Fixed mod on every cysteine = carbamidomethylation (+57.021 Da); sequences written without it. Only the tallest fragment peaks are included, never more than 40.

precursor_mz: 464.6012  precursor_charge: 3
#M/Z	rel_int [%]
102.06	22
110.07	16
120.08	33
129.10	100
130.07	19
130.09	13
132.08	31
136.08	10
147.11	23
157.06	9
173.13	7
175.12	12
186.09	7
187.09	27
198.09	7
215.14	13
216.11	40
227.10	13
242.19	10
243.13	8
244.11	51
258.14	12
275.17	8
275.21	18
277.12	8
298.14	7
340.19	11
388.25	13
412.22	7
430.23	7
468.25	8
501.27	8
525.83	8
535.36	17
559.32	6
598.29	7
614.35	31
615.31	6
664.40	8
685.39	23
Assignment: SDKVANLEFLKK
Match probability: 0.99
Formula: C63H106N16O19
Calculated monoisotopic mass: 1390.7820 Da
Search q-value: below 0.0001
Species: Neurospora crassa
Interpreted peaks: 102.06 imm. E; 120.08 imm. F; 129.10 y1-H2O; 130.09 y1-NH3; 147.11 y1; 275.21 y2; 412.22 b4-H2O; 430.23 b4; 501.27 b5; 535.36 y4; 598.29 b6-NH3; 615.31 b6; 664.40 y5

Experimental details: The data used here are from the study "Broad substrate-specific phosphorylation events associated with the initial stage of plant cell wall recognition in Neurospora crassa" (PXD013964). The sample comes from Neurospora crassa. Recorded for this sample: strain: FGSC 2489; genotype: wild type; medium: Vogel's salts, pre-grown on 2% sucrose; treatment: cellobiose; dose: 0.5%; time: 2 minute. Enzymatic digestion was performed using trypsin. Mass spectrometer: Q Exactive.